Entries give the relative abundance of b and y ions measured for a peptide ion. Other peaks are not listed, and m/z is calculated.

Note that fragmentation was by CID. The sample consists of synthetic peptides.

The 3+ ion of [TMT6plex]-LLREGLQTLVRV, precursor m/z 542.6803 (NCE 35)
187.132:1 [y3(2+)]
274.187:6 [y2]
306.723:15 [b3(2+)]
343.254:13 [b1]
358.227:4 [y6(2+)]
371.245:10 [b4(2+)]
373.256:8 [y3]
399.755:7 [b5(2+)]
414.769:3 [y7(2+)]
443.279:10 [y8(2+)]
456.338:27 [b2]
486.340:28 [y4]
507.801:12 [y9(2+)]
520.327:30 [b7(2+)]
570.851:36 [b8(2+)]
585.851:2 [y10(2+)]
587.388:30 [y5]
612.439:3 [b3]
627.393:100 [b9(2+)]
642.393:16 [y11(2+)]
676.927:84 [b10(2+)]
715.446:23 [y6]
741.482:4 [b4]
754.977:2 [b11(2+)]
798.503:1 [b5]
828.530:2 [y7]
885.552:9 [y8]
911.588:2 [b6]
1014.594:5 [y9]
1253.778:1 [b9]

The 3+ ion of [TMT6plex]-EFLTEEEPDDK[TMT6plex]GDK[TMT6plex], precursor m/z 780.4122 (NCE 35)
359.213:12 [b1]
376.276:47 [y1]
453.295:77 [y4(2+)]
491.303:2 [y2]
506.281:12 [b2]
510.808:85 [y5(2+)]
548.324:9 [y3]
568.322:1 [y6(2+)]
616.848:100 [y7(2+)]
619.365:13 [b3]
681.369:15 [y8(2+)]
720.413:7 [b4]
745.891:17 [y9(2+)]
810.412:7 [y10(2+)]
849.456:14 [b5]
860.936:21 [y11(2+)]
896.456:3 [b11(2+)]
905.582:5 [y4]
917.478:12 [y12(2+)]
924.967:3 [b12(2+)]
978.498:18 [b6]
982.480:69 [b13(2+)]
991.012:25 [y13(2+)]
1020.609:2 [y5]
1107.541:34 [b7]
1232.689:5 [y7]
1319.620:18 [b9]
1434.647:18 [b10]

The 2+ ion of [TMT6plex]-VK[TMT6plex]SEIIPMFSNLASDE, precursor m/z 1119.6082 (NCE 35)
534.241:3 [y5]
648.284:2 [y6]
678.920:14 [b8(2+)]
686.497:6 [b2]
735.316:5 [y7]
752.454:9 [b9(2+)]
773.529:9 [b3]
795.970:11 [b10(2+)]
852.992:62 [b11(2+)]
882.384:8 [y8]
902.571:42 [b4]
909.534:65 [b12(2+)]
945.052:60 [b13(2+)]
955.493:5 [y15(2+)]
988.568:43 [b14(2+)]
1013.424:6 [y9]
1015.655:66 [b5]
1046.082:98 [b15(2+)]
1110.477:11 [y10]
1128.739:100 [b6]
1223.561:8 [y11]
1225.792:5 [b7]
1356.833:15 [b8]
1465.688:3 [y13]
1503.901:8 [b9]
1590.933:3 [b10]
1704.976:5 [b11]
1818.060:2 [b12]

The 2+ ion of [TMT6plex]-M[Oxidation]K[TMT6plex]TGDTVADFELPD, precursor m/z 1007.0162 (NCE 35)
604.341:2 [b7(2+)]
697.374:24 [b9(2+)]
770.908:9 [b10(2+)]
835.511:70 [b3]
892.533:100 [b4]
940.497:2 [b13(2+)]
1207.676:1 [b7]
1278.713:1 [b8]
1393.740:2 [b9]
1669.851:1 [b11]
1782.935:2 [b12]

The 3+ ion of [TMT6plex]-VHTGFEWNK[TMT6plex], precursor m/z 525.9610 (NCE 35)
233.652:2 [b2(2+)]
245.663:1 [y2(2+)]
284.176:5 [b3(2+)]
312.687:17 [b4(2+)]
329.239:4 [b1]
338.703:8 [y3(2+)]
376.276:35 [y1]
386.221:26 [b5(2+)]
403.224:1 [y4(2+)]
450.742:100 [b6(2+)]
466.298:20 [b2]
476.758:2 [y5(2+)]
490.319:76 [y2]
505.269:3 [y6(2+)]
543.782:50 [b7(2+)]
555.793:5 [y7(2+)]
567.345:4 [b3]
600.804:41 [b8(2+)]
624.367:12 [b4]
676.398:62 [y3]
771.435:12 [b5]
805.441:11 [y4]
900.478:18 [b6]
952.509:2 [y5]

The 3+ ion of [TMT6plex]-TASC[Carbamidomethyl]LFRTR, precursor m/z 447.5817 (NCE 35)
175.119:34 [y1]
216.638:6 [y3(2+)]
276.167:31 [y2]
290.172:12 [y4(2+)]
331.218:12 [b1]
346.714:16 [y5(2+)]
402.255:47 [b2]
426.729:28 [y6(2+)]
470.245:9 [y7(2+)]
489.287:56 [b3]
505.764:28 [y8(2+)]
533.289:75 [b7(2+)]
579.336:19 [y4]
583.813:69 [b8(2+)]
649.318:100 [b4]
692.420:6 [y5]
762.402:28 [b5]
909.470:6 [b6]

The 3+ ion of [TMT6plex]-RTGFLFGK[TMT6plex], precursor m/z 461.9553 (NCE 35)
193.639:2 [b1(2+)]
244.163:2 [b2(2+)]
272.674:4 [b3(2+)]
290.686:10 [y3(2+)]
346.208:15 [b4(2+)]
347.228:5 [y4(2+)]
376.276:27 [y1]
386.271:3 [b1]
402.750:28 [b5(2+)]
420.763:1 [y5(2+)]
433.297:100 [y2]
476.284:20 [b6(2+)]
504.795:18 [b7(2+)]
544.340:3 [b3]
580.366:68 [y3]
691.409:6 [b4]
693.450:10 [y4]
804.493:8 [b5]
840.518:1 [y5]
897.540:2 [y6]
951.561:1 [b6]

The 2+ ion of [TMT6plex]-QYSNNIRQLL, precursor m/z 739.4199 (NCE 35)
245.186:1 [y2]
358.229:42 [b1]
373.245:2 [y3]
521.292:27 [b2]
529.346:16 [y4]
553.301:100 [b7(2+)]
608.324:34 [b3]
617.331:80 [b8(2+)]
642.430:12 [y5]
673.873:79 [b9(2+)]
722.367:26 [b4]
756.473:8 [y6]
836.410:56 [b5]
870.516:13 [y7]
949.494:43 [b6]
957.548:40 [y8]
1105.595:7 [b7]
1120.611:70 [y9]
1233.654:1 [b8]